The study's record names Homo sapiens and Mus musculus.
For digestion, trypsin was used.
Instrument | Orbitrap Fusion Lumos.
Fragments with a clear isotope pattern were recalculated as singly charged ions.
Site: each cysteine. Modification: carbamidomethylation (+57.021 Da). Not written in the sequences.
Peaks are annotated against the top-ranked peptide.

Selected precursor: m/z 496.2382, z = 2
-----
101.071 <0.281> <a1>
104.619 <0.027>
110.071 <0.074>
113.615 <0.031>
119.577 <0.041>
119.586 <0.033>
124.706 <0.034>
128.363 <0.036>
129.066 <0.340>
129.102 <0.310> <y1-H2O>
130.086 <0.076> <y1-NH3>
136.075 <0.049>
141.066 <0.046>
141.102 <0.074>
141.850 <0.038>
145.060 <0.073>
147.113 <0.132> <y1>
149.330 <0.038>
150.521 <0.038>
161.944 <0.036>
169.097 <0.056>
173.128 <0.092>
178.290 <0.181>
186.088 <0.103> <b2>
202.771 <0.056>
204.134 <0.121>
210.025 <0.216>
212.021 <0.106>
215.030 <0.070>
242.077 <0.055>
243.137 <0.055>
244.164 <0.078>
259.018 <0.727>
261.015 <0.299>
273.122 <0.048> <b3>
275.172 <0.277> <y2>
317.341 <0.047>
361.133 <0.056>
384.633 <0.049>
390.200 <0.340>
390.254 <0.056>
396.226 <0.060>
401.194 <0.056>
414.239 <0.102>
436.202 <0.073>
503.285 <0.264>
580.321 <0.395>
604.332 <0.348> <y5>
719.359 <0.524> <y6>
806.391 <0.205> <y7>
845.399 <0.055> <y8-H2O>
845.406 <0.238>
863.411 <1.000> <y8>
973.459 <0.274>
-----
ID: QGSDLSEQK (very high, 99%)
Backbone bonds with an ion: 6 of 8; Neutral mass: 990.462 Da; Order not shown by the fragments: L5-E7